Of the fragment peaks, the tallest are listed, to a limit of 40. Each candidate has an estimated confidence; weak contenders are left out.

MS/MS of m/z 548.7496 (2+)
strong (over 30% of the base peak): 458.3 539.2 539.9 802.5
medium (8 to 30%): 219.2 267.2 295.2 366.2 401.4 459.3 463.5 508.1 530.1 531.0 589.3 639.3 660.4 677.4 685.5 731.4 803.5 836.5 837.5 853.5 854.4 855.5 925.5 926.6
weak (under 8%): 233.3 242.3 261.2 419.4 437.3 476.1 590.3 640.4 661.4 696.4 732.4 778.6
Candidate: YMAAAMGPER
Assignment confidence: secure, 99%
Mods: none | Precursor error: +0.5 ppm | Explained intensity: 58% | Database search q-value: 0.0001 | Precursor neutral mass: 1095.485 Da
Matched peaks:
  267.2 a2
  295.2 b2
  366.2 b3
  401.4 y3
  419.4 b4-H2O
  437.3 b4
  458.3 y4
  459.3 y4 iso1
  508.1 b5
  539.9 parent-H2O++
  589.3 y5
  590.3 y5 iso1
  639.3 b6
  640.4 b6 iso1
  660.4 y6
  661.4 y6 iso1
  696.4 b7
  731.4 y7
  732.4 y7 iso1
  802.5 y8
  803.5 y8 iso1

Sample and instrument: Species in the dataset: Bathymodiolus thermophilus and Bathymodiolus azoricus. Experimental condition: material: gill tissue. Proteins were subjected to digestion with trypsin. MS2 resolution: low (0.5 m/z tolerance).